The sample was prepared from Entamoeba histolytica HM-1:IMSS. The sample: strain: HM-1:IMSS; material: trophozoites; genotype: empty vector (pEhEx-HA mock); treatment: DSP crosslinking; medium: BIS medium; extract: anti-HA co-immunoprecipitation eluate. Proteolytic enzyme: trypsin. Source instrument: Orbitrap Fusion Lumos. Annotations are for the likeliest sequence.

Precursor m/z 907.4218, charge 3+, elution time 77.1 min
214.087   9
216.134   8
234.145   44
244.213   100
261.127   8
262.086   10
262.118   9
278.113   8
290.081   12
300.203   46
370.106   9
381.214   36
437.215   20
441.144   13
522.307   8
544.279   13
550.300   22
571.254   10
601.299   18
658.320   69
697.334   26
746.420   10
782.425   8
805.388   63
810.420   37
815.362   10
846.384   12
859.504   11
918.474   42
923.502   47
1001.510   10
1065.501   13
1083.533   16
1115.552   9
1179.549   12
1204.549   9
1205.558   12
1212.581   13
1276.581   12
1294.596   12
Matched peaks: 234.15 is y2 +SK; 381.21 is y3 +F; 544.28 is y4 +Y; 601.30 is y5 +G; 658.32 is y6 +G; 805.39 is y7 +F; 918.47 is y8 +L; 1065.50 is y9 +M(ox); 1179.55 is y10 +N; 437.22 is b4; 550.30 is b5 +I; 697.33 is b6 +M(ox); 810.42 is b7 +L; 923.50 is b8 +L; 1083.53 is b9 +C(cam); 1212.58 is b10 +E; 216.13 is y2-H2O; 1001.51 is y9-CH4SO; 1115.55 is y10-CH4SO; 746.42 is b7-CH4SO; 859.50 is b8-CH4SO; 522.31 is a5; 782.43 is a7; 261.13 is internal IM(ox); 262.09 is internal NM(ox); 262.12 is internal FGG; 278.11 is internal GGY; 290.08 is internal C(cam)E
Possible peptides:
1. GLEHIM(ox)LLC(cam)ETNNNM(ox)LFGGYFSK (near certain)
Modifications: oxidation on M6, carbamidomethylation on C9 and oxidation on M15
Molecular formula: C119H182N30O37S3
Precursor error: -0.3 ppm
Bonds covered: 16 of 22
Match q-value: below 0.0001
Source protein: TLDc domain-containing protein (EHI_161900, C4M6N3)
Residues: 125-147
Protein's organism: Entamoeba histolytica
Order not fixed by the main ion series: G1-H4, T11-N13, S22-K23